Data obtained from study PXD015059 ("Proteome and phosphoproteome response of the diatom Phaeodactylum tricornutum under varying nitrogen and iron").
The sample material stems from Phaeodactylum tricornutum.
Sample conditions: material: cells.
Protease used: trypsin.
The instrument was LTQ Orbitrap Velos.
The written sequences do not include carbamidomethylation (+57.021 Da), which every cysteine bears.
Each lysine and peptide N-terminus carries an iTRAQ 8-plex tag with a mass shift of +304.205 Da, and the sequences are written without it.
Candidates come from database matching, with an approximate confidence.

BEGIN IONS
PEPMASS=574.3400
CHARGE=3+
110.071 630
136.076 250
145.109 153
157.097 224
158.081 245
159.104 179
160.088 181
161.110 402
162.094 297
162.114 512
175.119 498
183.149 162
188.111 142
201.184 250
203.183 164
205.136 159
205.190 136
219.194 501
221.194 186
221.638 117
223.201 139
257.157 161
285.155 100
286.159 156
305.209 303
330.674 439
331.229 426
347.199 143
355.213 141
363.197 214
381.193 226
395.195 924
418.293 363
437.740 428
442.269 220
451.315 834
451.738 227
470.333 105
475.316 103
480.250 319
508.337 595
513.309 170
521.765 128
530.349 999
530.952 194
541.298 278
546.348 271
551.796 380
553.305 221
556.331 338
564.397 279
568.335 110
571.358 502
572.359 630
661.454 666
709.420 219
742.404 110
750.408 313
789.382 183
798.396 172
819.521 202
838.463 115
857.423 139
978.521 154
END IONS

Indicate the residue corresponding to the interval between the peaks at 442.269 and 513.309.
Gap 71.040: alanine (A), residue mass 71.037.

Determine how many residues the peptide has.
Peptide length = 10 residues.

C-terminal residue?
K (lysine).

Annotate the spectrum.
110.071 (H immonium), 221.638 (b1++), 257.157 (b2++), 305.209 (whole tag), 330.674 (b3++), 331.229 (y3++), 395.195 (b4++), 442.269 (b1), 451.315 (y1), 451.738 (b5++), 480.250 (b6++), 513.309 (b2), 521.765 (b7-H2O++), 564.397 (y2), 661.454 (y3), 789.382 (b4), 819.521 (y5), 838.463 (b5-CH4SO)

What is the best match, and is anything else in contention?
HAM[Oxidation]EIGTPLK, fairly high

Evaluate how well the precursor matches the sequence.
The m/z calculates to 574.3340, so the error is +10.4 ppm.

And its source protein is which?
Conserved oligomeric Golgi complex subunit 3 C-terminal domain-containing protein (PTTT1_LOCUS27978, A0A8J9S911), residues 153 to 162.